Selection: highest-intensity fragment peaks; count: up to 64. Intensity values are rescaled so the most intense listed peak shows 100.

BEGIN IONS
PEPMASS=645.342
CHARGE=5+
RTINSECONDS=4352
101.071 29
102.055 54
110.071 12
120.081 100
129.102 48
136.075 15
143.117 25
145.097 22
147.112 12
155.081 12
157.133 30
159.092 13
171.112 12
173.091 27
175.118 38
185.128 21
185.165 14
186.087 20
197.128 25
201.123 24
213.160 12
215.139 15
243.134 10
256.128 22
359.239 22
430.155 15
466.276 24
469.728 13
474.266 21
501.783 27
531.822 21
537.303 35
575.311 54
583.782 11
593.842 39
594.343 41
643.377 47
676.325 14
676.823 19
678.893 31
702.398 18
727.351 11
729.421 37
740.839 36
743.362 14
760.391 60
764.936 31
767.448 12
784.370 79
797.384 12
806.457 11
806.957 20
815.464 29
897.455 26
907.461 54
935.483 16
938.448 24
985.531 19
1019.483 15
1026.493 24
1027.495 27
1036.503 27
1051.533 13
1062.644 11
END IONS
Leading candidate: ALKHMDGGQIDGQEITATAVLAPWPRPPPR
Chance of being right: 0.99
Elemental formula: C143H228N42O41S
Monoisotopic mass: 3221.6768 Da
Labelled peaks: Imm-E = 102.055 | y11^2+ = 643.377 | y10^2+ iso1 = 594.343 | y10^2+ = 593.842 | y1 = 175.118 | y13^2+ = 729.421 | b14^2+ = 740.839 | y9^2+ = 537.303 | y12^2+ = 678.893 | y14^2+ = 764.936 | a2 = 157.133 | Imm-Q = 101.071 | y15^2+ = 815.464 | y8^2+ = 501.783 | y4 = 466.276 | b9 = 938.448 | b2 = 185.128 | y15-17^2+ = 806.957 | y8-17 = 985.531 | b13^2+ iso1 = 676.823 | y6-17 = 702.398 | int. DGQE = 430.155 | b13^2+ = 676.325 | b10 = 1051.533 | Imm-W = 159.092 | b9^2+ = 469.728 | b15^2+ = 797.384 | Imm-H = 110.071 | y15-18^2+ = 806.457 | b11^2+ = 583.782
Further peaks fit a co-eluting peptide: IQHGSGFGIEFNATDALR, charge 3, m/z 644.99; its peaks: y3 = 359.239 | y4 = 474.266 | y5 = 575.311 | b7 = 727.351 | y7 = 760.391 | b8 = 784.370 | b9 = 897.455 | y8 = 907.461 | b10 = 1026.493 | y9 = 1036.503

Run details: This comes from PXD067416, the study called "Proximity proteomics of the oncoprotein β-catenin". Origin (species): Homo sapiens. Recorded for this sample: strain: HEK293T; material: cells, streptavidin pull-down of biotinylated proteins; treatment: biotin; dose: 500 µM biotin; time: 3 h biotin labelling; medium: DMEM with 10% fetal bovine serum. The digesting enzyme was trypsin. Instrument: LTQ Orbitrap Velos; fragmentation: HCD.